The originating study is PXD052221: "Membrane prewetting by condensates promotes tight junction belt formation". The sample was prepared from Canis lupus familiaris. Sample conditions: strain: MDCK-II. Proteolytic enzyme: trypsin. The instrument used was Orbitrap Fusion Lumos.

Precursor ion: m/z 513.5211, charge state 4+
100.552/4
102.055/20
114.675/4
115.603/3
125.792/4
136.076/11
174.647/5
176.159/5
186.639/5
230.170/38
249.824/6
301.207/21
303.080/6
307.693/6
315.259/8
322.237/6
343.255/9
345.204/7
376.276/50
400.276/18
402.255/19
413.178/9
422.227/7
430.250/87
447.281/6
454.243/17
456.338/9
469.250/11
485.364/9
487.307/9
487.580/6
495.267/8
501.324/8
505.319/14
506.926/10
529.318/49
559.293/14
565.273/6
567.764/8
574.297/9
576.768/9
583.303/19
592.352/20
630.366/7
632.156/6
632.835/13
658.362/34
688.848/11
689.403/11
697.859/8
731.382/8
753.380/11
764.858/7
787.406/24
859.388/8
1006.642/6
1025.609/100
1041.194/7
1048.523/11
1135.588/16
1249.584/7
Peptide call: (tmt)-AEVEEVVEPLPSEK(tmt) and a calcium ion in place of two protons (+37.947 Da), position not fixed by the fragments (90%)
Precursor neutral mass: 2050.055 Da
Labelled peaks:
| m/z | ion |
|---|---|
| 376.276 | y1+ |
| 505.319 | y2+ |
| 592.352 | y3+ |
| 689.403 | y4+ |
| 345.204 | y4++ |
| 583.303 | y8++ |
| 632.835 | y9++ |
| 301.207 | b1+ |
| 430.250 | b2+ |
| 529.318 | b3+ |
| 658.362 | b4+ |
| 787.406 | b5+ |
| 1249.584 | b9+ |
| 487.307 | y2-H2O+ |
| 1048.523 | y7-H2O+ |
| 574.297 | y8-H2O++ |
| 688.848 | y10-NH3++ |
| 402.255 | a2+ |
| 501.324 | a3+ |
| 630.366 | a4+ |
| 102.055 | E immonium |
| 230.170 | intact tag |